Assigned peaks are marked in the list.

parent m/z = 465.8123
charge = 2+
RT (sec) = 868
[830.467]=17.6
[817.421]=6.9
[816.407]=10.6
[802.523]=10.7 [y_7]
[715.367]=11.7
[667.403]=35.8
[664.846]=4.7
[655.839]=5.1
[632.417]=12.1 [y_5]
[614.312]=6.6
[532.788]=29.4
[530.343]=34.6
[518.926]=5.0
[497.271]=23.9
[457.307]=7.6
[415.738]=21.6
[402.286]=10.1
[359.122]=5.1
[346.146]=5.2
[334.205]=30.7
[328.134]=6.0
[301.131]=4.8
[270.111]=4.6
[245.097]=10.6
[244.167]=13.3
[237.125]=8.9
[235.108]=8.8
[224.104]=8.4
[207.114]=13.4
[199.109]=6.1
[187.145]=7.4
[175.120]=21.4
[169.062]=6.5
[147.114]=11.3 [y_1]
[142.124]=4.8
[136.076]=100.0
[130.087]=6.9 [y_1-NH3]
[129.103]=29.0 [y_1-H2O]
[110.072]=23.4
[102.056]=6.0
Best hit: KGLPFIKK - highly likely
Modified residues: none
Molecular formula: C46H79N11O9
Calculated monoisotopic mass: 929.6062 Da
Mass error: +4.1 ppm
Share of listed intensity explained: 12%
Backbone bonds with an ion: 3 of 7
Source protein: Glycolate oxidase iron-sulfur subunit (SAMN02745219_02945, A0A1M6KQL2)
Protein positions: 99-106
Probably co-isolated: EGTPM(ox)TYAYYHQVKR [z=4] - 175.120: y_1 | 402.286: y_3 | 530.343: y_4 | 667.403: y_5 | 830.467: y_6

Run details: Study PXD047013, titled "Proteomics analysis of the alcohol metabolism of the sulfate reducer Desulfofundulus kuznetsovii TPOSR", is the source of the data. This one is from Desulfofundulus sp. TPOSR. Recorded for this sample: strain: TPOSR (DSM 110707); genome: GCF_011393055.1; material: cells; treatment: lactate (20 mM) as electron donor; time: mid-exponential phase. The protein sample was treated with trypsin for digestion. Instrument: Orbitrap Exploris 480 (fragmentation by HCD).